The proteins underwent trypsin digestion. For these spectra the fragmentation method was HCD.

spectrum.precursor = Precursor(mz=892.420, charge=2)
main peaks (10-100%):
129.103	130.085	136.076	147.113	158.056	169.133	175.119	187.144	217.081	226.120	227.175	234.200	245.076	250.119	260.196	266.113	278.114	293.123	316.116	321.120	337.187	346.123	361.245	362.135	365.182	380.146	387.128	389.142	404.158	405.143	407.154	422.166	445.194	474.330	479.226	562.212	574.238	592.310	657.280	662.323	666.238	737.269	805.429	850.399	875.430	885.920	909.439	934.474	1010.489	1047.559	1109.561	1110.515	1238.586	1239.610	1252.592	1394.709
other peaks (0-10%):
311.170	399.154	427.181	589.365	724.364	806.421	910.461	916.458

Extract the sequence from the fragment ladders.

Precursor record: m/z 892.420 | charge 2+ | neutral mass 1782.825 Da.

y ions, from the C-terminus, starting at water plus a proton (19.018):
y1 147.113: +128.095 = K
y2 260.196: +113.083 = L/I
y3 361.245: +101.049 = T
y4 474.330: +113.085 = L/I
y ion 805.429: +331.099 = a gap of unknown composition
y ion 934.474: +129.045 = E
y ion 1047.559: +113.085 = L/I
Interval from the last y ion to the full peptide (MH+): 736.27 = a gap of unknown composition

Starting from a proton (1.007), the b series reads from the N-terminus:
b1 158.056: +157.049 = N with the terminal +43.01
b2 321.120: +163.064 = Y
b3 422.166: +101.046 = T
b5 666.238: +244.072 = a gap that fits D + E, or M(+15.99) + P (order open)
b6 737.269: +71.031 = A

Together the steps give (carb)-NYT{244.072}ALE{331.099}LTLK, with each open stretch written as its mass. I and L are not distinguished.

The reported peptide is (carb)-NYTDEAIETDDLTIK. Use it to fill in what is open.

- DE: calculated 244.070, observed 244.072
- TDD: calculated 331.102, observed 331.099
The whole peptide comes to 1782.816 Da, against 1782.825 measured.

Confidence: 99%
What each peak is: {"y1": 147.11, "y2": 260.20, "y3": 361.25, "y4": 474.33, "y7": 805.43, "y8": 934.47, "y9": 1047.56, "b1": 158.06, "b2": 321.12, "b3": 422.17, "b5": 666.24, "b6": 737.27, "y1-H2O": 129.10, "y1-NH3": 130.09, "y8-H2O": 916.46, "b3-H2O": 404.16, "b3-NH3": 405.14, "a2": 293.12, "int(TD)": 217.08, "int(DE)": 245.08, "int(DEA)": 316.12, "int(TDE)": 346.12, "int(YTD-H2O)": 362.14, "int(YTD)": 380.15, "int(TDDL)": 445.19, "imm. Y": 136.08}